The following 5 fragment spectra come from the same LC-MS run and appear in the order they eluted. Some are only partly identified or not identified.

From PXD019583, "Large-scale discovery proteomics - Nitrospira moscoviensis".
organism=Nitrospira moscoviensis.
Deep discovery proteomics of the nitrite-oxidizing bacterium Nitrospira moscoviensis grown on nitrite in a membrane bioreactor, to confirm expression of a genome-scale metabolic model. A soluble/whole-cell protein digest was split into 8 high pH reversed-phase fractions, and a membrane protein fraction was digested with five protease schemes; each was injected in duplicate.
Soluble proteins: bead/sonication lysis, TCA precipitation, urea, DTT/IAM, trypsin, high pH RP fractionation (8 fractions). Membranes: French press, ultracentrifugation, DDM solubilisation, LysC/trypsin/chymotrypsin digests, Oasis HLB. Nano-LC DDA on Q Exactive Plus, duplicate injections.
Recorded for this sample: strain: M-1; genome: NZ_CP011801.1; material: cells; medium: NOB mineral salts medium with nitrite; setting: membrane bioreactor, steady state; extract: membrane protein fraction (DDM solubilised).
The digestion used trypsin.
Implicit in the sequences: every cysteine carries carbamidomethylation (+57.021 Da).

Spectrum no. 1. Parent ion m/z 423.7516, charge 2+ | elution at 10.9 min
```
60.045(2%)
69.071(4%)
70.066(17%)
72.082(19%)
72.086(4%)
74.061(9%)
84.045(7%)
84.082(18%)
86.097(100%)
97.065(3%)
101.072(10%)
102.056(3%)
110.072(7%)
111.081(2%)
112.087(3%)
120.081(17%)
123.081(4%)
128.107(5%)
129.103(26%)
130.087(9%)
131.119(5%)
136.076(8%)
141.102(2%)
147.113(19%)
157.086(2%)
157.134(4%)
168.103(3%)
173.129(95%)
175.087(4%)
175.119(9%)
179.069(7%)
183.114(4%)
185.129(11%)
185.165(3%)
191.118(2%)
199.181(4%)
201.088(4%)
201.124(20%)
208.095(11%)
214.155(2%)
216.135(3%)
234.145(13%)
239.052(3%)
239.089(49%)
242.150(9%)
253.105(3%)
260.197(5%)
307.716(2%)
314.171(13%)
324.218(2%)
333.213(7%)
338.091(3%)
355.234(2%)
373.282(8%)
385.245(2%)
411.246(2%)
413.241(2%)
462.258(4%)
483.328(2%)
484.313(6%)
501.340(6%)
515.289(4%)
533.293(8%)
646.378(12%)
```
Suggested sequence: TVIAEVSK
Confidence: 0.99
Could also be: n/a
Mods: none
Molecular formula: C37H67N9O13
Mass error: +3.3 ppm
Cleavages seen: 6 of 7
Observed mass: 845.489 Da
Peak identities:
```
60.045(2%) <S immonium>
69.071(4%) <unassigned>
70.066(17%) <unassigned>
72.082(19%) <V immonium>
72.086(4%) <unassigned>
74.061(9%) <a1>
84.045(7%) <E-H2O immonium>
84.082(18%) <K-NH3 immonium>
86.097(100%) <L/I immonium>
97.065(3%) <unassigned>
101.072(10%) <unassigned>
102.056(3%) <E immonium>
110.072(7%) <unassigned>
111.081(2%) <unassigned>
112.087(3%) <unassigned>
120.081(17%) <unassigned>
123.081(4%) <unassigned>
128.107(5%) <unassigned>
129.103(26%) <y1-H2O>
130.087(9%) <y1-NH3>
131.119(5%) <unassigned>
136.076(8%) <unassigned>
141.102(2%) <unassigned>
147.113(19%) <y1>
157.086(2%) <unassigned>
157.134(4%) <internal IA-CO>
168.103(3%) <unassigned>
173.129(95%) <a2>
175.087(4%) <unassigned>
175.119(9%) <unassigned>
179.069(7%) <unassigned>
183.114(4%) <b2-H2O>
185.129(11%) <internal IA>
185.165(3%) <unassigned>
191.118(2%) <unassigned>
199.181(4%) <unassigned>
201.088(4%) <internal AE>
201.124(20%) <b2>
208.095(11%) <unassigned>
214.155(2%) <unassigned>
216.135(3%) <y2-H2O>
234.145(13%) <y2>
239.052(3%) <unassigned>
239.089(49%) <unassigned>
242.150(9%) <unassigned>
253.105(3%) <unassigned>
260.197(5%) <unassigned>
307.716(2%) <unassigned>
314.171(13%) <internal IAE>
324.218(2%) <unassigned>
333.213(7%) <y3>
338.091(3%) <unassigned>
355.234(2%) <unassigned>
373.282(8%) <unassigned>
385.245(2%) <b4>
411.246(2%) <unassigned>
413.241(2%) <internal VIAE>
462.258(4%) <y4>
483.328(2%) <unassigned>
484.313(6%) <unassigned>
501.340(6%) <unassigned>
515.289(4%) <y5-H2O>
533.293(8%) <y5>
646.378(12%) <y6>
```

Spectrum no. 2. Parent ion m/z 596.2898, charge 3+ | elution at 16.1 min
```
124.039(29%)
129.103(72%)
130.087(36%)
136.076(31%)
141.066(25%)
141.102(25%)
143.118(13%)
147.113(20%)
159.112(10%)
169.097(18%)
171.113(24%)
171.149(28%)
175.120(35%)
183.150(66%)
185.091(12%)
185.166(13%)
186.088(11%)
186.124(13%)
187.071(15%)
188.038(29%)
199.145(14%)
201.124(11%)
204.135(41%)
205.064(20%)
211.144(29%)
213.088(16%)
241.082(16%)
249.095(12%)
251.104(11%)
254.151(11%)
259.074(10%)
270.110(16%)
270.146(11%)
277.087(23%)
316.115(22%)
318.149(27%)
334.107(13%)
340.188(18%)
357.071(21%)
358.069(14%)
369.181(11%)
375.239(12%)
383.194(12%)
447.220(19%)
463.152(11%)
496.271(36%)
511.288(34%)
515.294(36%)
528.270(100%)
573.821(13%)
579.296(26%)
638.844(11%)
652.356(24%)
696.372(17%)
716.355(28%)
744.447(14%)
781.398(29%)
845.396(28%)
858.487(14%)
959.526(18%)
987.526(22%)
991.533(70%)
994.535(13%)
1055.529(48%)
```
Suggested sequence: LGM[Oxidation]EEGVPIEHGM[Oxidation]VTR
Confidence: 0.99
Could also be: n/a
Mods: oxidation on M3 and oxidation on M13
Molecular formula: C74H123N21O26S2
Mass error: +4.8 ppm
Cleavages seen: 8 of 15
Observed mass: 1785.848 Da
Peak identities:
```
124.039(29%) <unassigned>
129.103(72%) <unassigned>
130.087(36%) <unassigned>
136.076(31%) <unassigned>
141.066(25%) <unassigned>
141.102(25%) <unassigned>
143.118(13%) <a2>
147.113(20%) <unassigned>
159.112(10%) <unassigned>
169.097(18%) <unassigned>
171.113(24%) <b2>
171.149(28%) <unassigned>
175.120(35%) <y1>
183.150(66%) <unassigned>
185.091(12%) <unassigned>
185.166(13%) <unassigned>
186.088(11%) <unassigned>
186.124(13%) <unassigned>
187.071(15%) <unassigned>
188.038(29%) <unassigned>
199.145(14%) <unassigned>
201.124(11%) <unassigned>
204.135(41%) <unassigned>
205.064(20%) <unassigned>
211.144(29%) <unassigned>
213.088(16%) <unassigned>
241.082(16%) <unassigned>
249.095(12%) <unassigned>
251.104(11%) <unassigned>
254.151(11%) <b3-CH4SO>
259.074(10%) <unassigned>
270.110(16%) <unassigned>
270.146(11%) <unassigned>
277.087(23%) <unassigned>
316.115(22%) <internal EEG>
318.149(27%) <b3>
334.107(13%) <internal GM[Oxidation]E>
340.188(18%) <internal PIE>
357.071(21%) <unassigned>
358.069(14%) <unassigned>
369.181(11%) <unassigned>
375.239(12%) <y3>
383.194(12%) <b4-CH4SO>
447.220(19%) <unassigned>
463.152(11%) <internal GM[Oxidation]EE>
496.271(36%) <y9-CH4SO 2+>
511.288(34%) <unassigned>
515.294(36%) <y5-CH4SO>
528.270(100%) <y9 2+>
573.821(13%) <unassigned>
579.296(26%) <y5>
638.844(11%) <unassigned>
652.356(24%) <y6-CH4SO>
696.372(17%) <unassigned>
716.355(28%) <y6>
744.447(14%) <unassigned>
781.398(29%) <y7-CH4SO>
845.396(28%) <y7>
858.487(14%) <unassigned>
959.526(18%) <unassigned>
987.526(22%) <unassigned>
991.533(70%) <y9-CH4SO>
994.535(13%) <unassigned>
1055.529(48%) <y9>
```

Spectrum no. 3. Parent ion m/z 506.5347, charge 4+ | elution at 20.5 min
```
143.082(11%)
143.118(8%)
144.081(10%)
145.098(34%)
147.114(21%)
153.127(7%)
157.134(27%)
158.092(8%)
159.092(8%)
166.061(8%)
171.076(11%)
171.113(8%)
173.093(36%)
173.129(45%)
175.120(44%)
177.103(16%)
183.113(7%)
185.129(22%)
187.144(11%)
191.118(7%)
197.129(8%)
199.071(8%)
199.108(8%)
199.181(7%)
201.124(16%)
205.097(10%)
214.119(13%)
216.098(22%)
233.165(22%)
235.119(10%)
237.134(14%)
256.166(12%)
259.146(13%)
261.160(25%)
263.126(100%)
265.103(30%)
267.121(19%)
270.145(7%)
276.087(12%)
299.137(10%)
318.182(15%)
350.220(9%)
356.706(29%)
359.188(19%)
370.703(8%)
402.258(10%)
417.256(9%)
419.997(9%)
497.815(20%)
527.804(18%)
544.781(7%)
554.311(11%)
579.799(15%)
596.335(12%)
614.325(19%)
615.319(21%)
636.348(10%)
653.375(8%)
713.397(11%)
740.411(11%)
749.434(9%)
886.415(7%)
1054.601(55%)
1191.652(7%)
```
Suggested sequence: TNTVGFIVHPEANRVQIK
Confidence: 0.60
Could also be: n/a
Observed mass: 2022.110 Da
Peak identities:
```
143.082(11%) <unassigned>
143.118(8%) <unassigned>
144.081(10%) <unassigned>
145.098(34%) <unassigned>
147.114(21%) <y1>
153.127(7%) <unassigned>
157.134(27%) <unassigned>
158.092(8%) <unassigned>
159.092(8%) <unassigned>
166.061(8%) <unassigned>
171.076(11%) <unassigned>
171.113(8%) <unassigned>
173.093(36%) <unassigned>
173.129(45%) <unassigned>
175.120(44%) <unassigned>
177.103(16%) <unassigned>
183.113(7%) <unassigned>
185.129(22%) <unassigned>
187.144(11%) <unassigned>
191.118(7%) <unassigned>
197.129(8%) <unassigned>
199.071(8%) <b2-NH3>
199.108(8%) <unassigned>
199.181(7%) <unassigned>
201.124(16%) <unassigned>
205.097(10%) <unassigned>
214.119(13%) <unassigned>
216.098(22%) <b2>
233.165(22%) <unassigned>
235.119(10%) <unassigned>
237.134(14%) <unassigned>
256.166(12%) <unassigned>
259.146(13%) <unassigned>
261.160(25%) <unassigned>
263.126(100%) <unassigned>
265.103(30%) <unassigned>
267.121(19%) <unassigned>
270.145(7%) <unassigned>
276.087(12%) <unassigned>
299.137(10%) <b3-H2O>
318.182(15%) <unassigned>
350.220(9%) <unassigned>
356.706(29%) <unassigned>
359.188(19%) <unassigned>
370.703(8%) <unassigned>
402.258(10%) <unassigned>
417.256(9%) <unassigned>
419.997(9%) <unassigned>
497.815(20%) <unassigned>
527.804(18%) <y9 2+>
544.781(7%) <unassigned>
554.311(11%) <unassigned>
579.799(15%) <unassigned>
596.335(12%) <y10 2+>
614.325(19%) <unassigned>
615.319(21%) <unassigned>
636.348(10%) <unassigned>
653.375(8%) <unassigned>
713.397(11%) <unassigned>
740.411(11%) <unassigned>
749.434(9%) <unassigned>
886.415(7%) <unassigned>
1054.601(55%) <y9>
1191.652(7%) <y10>
```

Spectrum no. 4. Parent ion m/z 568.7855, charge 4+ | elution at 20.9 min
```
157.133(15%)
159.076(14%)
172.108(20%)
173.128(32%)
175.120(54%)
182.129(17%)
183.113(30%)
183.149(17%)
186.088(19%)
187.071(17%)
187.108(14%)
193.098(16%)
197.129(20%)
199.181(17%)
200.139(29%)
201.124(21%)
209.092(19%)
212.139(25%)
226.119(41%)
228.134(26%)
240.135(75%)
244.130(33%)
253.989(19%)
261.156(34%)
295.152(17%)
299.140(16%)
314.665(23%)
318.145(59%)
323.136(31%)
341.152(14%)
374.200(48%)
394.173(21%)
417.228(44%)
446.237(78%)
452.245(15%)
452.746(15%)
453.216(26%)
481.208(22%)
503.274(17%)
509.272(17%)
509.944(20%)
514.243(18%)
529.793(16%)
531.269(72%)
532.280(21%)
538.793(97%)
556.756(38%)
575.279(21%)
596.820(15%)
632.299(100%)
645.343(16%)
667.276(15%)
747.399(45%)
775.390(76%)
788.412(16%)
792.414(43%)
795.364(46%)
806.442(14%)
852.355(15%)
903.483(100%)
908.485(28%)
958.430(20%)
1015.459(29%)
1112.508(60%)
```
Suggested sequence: GSLPYRNPFKPGYYGEANNK
Confidence: 0.90
Could also be: n/a
Mods: none
Molecular formula: C104H150N28O30
Mass error: +2.5 ppm
Cleavages seen: 9 of 19
Observed mass: 2271.113 Da
Peak identities:
```
157.133(15%) <unassigned>
159.076(14%) <unassigned>
172.108(20%) <unassigned>
173.128(32%) <unassigned>
175.120(54%) <unassigned>
182.129(17%) <unassigned>
183.113(30%) <unassigned>
183.149(17%) <unassigned>
186.088(19%) <unassigned>
187.071(17%) <unassigned>
187.108(14%) <unassigned>
193.098(16%) <unassigned>
197.129(20%) <unassigned>
199.181(17%) <unassigned>
200.139(29%) <unassigned>
201.124(21%) <unassigned>
209.092(19%) <unassigned>
212.139(25%) <unassigned>
226.119(41%) <unassigned>
228.134(26%) <unassigned>
240.135(75%) <b3-H2O>
244.130(33%) <y2-NH3>
253.989(19%) <unassigned>
261.156(34%) <y2>
295.152(17%) <unassigned>
299.140(16%) <unassigned>
314.665(23%) <unassigned>
318.145(59%) <internal PGY>
323.136(31%) <unassigned>
341.152(14%) <unassigned>
374.200(48%) <unassigned>
394.173(21%) <unassigned>
417.228(44%) <internal PYR>
446.237(78%) <y4>
452.245(15%) <unassigned>
452.746(15%) <unassigned>
453.216(26%) <unassigned>
481.208(22%) <internal PGYY>
503.274(17%) <unassigned>
509.272(17%) <unassigned>
509.944(20%) <unassigned>
514.243(18%) <unassigned>
529.793(16%) <unassigned>
531.269(72%) <internal PYRN>
532.280(21%) <unassigned>
538.793(97%) <unassigned>
556.756(38%) <y10 2+>
575.279(21%) <y5>
596.820(15%) <unassigned>
632.299(100%) <y6>
645.343(16%) <unassigned>
667.276(15%) <internal PGYYGE>
747.399(45%) <unassigned>
775.390(76%) <internal PYRNPF>
788.412(16%) <b7>
792.414(43%) <unassigned>
795.364(46%) <y7>
806.442(14%) <unassigned>
852.355(15%) <unassigned>
903.483(100%) <unassigned>
908.485(28%) <unassigned>
958.430(20%) <y8>
1015.459(29%) <y9>
1112.508(60%) <y10>
```

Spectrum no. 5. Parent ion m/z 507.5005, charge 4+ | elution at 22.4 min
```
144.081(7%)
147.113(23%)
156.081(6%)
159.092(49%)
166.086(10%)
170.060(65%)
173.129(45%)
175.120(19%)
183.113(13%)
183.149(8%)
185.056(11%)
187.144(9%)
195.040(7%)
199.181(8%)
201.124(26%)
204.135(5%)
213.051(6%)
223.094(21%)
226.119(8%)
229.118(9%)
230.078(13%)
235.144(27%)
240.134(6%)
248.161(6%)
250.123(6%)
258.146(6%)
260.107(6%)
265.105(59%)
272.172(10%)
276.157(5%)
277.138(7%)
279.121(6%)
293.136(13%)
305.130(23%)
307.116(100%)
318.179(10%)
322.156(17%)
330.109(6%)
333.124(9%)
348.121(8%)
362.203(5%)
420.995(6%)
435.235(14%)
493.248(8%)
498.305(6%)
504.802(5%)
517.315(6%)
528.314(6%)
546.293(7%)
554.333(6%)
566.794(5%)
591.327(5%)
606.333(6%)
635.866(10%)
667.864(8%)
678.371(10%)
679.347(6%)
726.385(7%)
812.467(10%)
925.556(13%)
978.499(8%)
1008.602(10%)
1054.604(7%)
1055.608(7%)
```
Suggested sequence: DNYVTTHEVEIAHLEEK
Confidence: 0.90
Could also be: n/a
Mods: none
Molecular formula: C88H135N23O32
Mass error: +4.2 ppm
Cleavages seen: 4 of 16
Observed mass: 2025.973 Da
Peak identities:
```
144.081(7%) <unassigned>
147.113(23%) <y1>
156.081(6%) <unassigned>
159.092(49%) <unassigned>
166.086(10%) <unassigned>
170.060(65%) <unassigned>
173.129(45%) <unassigned>
175.120(19%) <unassigned>
183.113(13%) <unassigned>
183.149(8%) <unassigned>
185.056(11%) <unassigned>
187.144(9%) <unassigned>
195.040(7%) <unassigned>
199.181(8%) <unassigned>
201.124(26%) <unassigned>
204.135(5%) <unassigned>
213.051(6%) <b2-NH3>
223.094(21%) <unassigned>
226.119(8%) <unassigned>
229.118(9%) <unassigned>
230.078(13%) <b2>
235.144(27%) <unassigned>
240.134(6%) <unassigned>
248.161(6%) <unassigned>
250.123(6%) <unassigned>
258.146(6%) <y2-H2O>
260.107(6%) <unassigned>
265.105(59%) <unassigned>
272.172(10%) <unassigned>
276.157(5%) <y2>
277.138(7%) <unassigned>
279.121(6%) <unassigned>
293.136(13%) <unassigned>
305.130(23%) <unassigned>
307.116(100%) <unassigned>
318.179(10%) <unassigned>
322.156(17%) <unassigned>
330.109(6%) <unassigned>
333.124(9%) <unassigned>
348.121(8%) <unassigned>
362.203(5%) <unassigned>
420.995(6%) <unassigned>
435.235(14%) <unassigned>
493.248(8%) <unassigned>
498.305(6%) <unassigned>
504.802(5%) <unassigned>
517.315(6%) <unassigned>
528.314(6%) <unassigned>
546.293(7%) <unassigned>
554.333(6%) <unassigned>
566.794(5%) <unassigned>
591.327(5%) <unassigned>
606.333(6%) <unassigned>
635.866(10%) <unassigned>
667.864(8%) <unassigned>
678.371(10%) <unassigned>
679.347(6%) <unassigned>
726.385(7%) <y6>
812.467(10%) <unassigned>
925.556(13%) <unassigned>
978.499(8%) <unassigned>
1008.602(10%) <unassigned>
1054.604(7%) <unassigned>
1055.608(7%) <unassigned>
```